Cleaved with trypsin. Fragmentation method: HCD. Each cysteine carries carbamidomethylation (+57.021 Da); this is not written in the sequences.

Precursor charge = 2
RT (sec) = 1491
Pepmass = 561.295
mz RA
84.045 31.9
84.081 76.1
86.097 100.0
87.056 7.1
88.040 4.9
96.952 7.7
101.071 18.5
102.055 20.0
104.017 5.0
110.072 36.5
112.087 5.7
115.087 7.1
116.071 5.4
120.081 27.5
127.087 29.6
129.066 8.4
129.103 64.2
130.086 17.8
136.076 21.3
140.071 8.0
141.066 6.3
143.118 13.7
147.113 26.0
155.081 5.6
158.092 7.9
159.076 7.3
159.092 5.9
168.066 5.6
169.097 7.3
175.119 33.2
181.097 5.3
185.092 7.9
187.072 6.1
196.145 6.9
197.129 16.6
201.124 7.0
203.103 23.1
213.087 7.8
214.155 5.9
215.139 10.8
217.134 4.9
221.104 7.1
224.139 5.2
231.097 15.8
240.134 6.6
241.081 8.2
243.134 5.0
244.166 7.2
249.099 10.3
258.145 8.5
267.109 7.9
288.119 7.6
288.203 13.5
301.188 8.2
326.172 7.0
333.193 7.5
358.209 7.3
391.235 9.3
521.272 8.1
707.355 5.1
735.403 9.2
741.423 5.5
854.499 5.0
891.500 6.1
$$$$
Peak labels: 86.097 immonium L/I | 84.081 immonium K-NH3 | 129.103 y1-H2O | 84.045 immonium E-H2O | 147.113 y1 | 203.103 a2 | 136.076 immonium Y | 102.055 immonium E | 130.086 y1-NH3 | 231.097 b2 | 735.403 y7 | 258.145 internal GVT | 301.188 y3 | 521.272 y5 | 213.087 b2-H2O | 288.119 b3 | 358.209 y4 | 244.166 y2 | 240.134 internal GVT-H2O | 891.500 y9
Best match: TEGVTIYGGPK
Confidence: 80%
Other contenders: TEGVTLYGGPK (15%)
These differ only by I and L, which have the same mass.
Observed mass: 1120.575 Da